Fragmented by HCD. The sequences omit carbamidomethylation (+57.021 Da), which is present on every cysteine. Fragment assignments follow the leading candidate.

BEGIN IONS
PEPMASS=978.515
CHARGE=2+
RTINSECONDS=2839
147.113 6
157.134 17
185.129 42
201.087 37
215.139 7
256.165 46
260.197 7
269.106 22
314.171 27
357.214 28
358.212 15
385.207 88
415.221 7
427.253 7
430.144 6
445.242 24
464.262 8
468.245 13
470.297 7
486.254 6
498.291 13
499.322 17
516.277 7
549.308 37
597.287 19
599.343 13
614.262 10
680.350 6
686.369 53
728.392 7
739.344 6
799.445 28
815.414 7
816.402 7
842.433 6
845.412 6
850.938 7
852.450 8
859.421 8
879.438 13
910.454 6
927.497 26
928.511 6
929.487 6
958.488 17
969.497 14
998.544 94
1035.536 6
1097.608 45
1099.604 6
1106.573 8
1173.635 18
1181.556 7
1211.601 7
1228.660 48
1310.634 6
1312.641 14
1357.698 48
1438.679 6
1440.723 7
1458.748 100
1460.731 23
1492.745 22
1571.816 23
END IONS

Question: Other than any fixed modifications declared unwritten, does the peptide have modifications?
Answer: No.

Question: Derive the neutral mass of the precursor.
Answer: 1955.015 Da [(m/z − 1.00728) × 2].

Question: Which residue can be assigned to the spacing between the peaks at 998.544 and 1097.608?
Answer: A residue mass of 99.068, that of valine (V), matches the observed gap of 99.064.

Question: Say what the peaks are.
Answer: 147.113 [y1 +K], 260.197 [y2 +I], 549.308 [y5 +GTM], 686.369 [y6 +H], 799.445 [y7 +L], 927.497 [y8 +Q], 998.544 [y9 +A], 1097.608 [y10 +V], 1228.660 [y11 +M], 1357.698 [y12 +E], 1458.748 [y13 +T], 1571.816 [y14 +I], 850.938 [y15++ +E], 185.129 [b2 +AL], 256.165 [b3 +A], 385.207 [b4 +E], 498.291 [b5 +I], 599.343 [b6 +T], 728.392 [b7 +E], 859.421 [b8 +M], 958.488 [b9 +V], 1440.723 [y13-H2O], 842.433 [y15-NH3++], 157.134 [a2], 357.214 [a4], 470.297 [a5], 969.497 [p-H2O++], 201.087 [int(AE)], 215.139 [int(IT)], 314.171 [int(LAE)], 415.221 [int(AEIT)], 427.253 [int(LAEI)]

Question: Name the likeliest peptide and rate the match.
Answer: {"ALAEITEMVAQLHGTMIK": 0.99}